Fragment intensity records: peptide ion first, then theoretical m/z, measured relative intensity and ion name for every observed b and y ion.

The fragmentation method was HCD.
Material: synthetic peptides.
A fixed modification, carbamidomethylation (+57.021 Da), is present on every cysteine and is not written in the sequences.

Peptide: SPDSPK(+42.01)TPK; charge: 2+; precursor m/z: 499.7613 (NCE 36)
[
147.113, 13% = y1
185.092, 68% = b2
244.166, 67% = y2
300.119, 67% = b3
306.689, 19% = y5++
345.213, 42% = y3
350.205, 4% = y6++
387.151, 14% = b4
456.245, 83% = y8++
515.319, 13% = y4
612.372, 100% = y5
654.309, 1% = b6
699.404, 78% = y6
755.357, 1% = b7
814.430, 93% = y7
911.483, 6% = y8
]

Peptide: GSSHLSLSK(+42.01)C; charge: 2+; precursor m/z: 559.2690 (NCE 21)
[
179.048, 100% = y1
349.154, 33% = y2
369.152, 1% = b4
436.186, 27% = y3
470.248, 16% = b9++
482.236, 10% = b5
530.758, 1% = y9++
549.270, 7% = y4
569.268, 9% = b6
636.302, 5% = y5
682.352, 29% = b7
749.386, 1% = y6
769.384, 24% = b8
939.489, 70% = b9
]

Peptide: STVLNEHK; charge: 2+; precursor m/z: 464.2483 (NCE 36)
[
147.113, 35% = y1
189.087, 57% = b2
284.172, 83% = y2
288.155, 4% = b3
370.208, 7% = y6++
413.214, 14% = y3
527.257, 47% = y4
640.341, 100% = y5
739.410, 45% = y6
]

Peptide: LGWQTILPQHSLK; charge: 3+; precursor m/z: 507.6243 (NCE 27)
[
147.113, 4% = y1
171.113, 11% = b2
347.229, 3% = y3
355.203, 34% = y6++
357.192, 6% = b3
411.745, 13% = y7++
468.287, 3% = y8++
484.288, 8% = y4
485.251, 4% = b4
518.811, 14% = y9++
582.840, 16% = y10++
586.298, 14% = b5
612.346, 5% = y5
675.880, 17% = y11++
699.382, 13% = b6
704.391, 50% = y12++
709.399, 100% = y6
822.483, 30% = y7
935.567, 8% = y8
1036.615, 14% = y9
1164.674, 2% = y10
]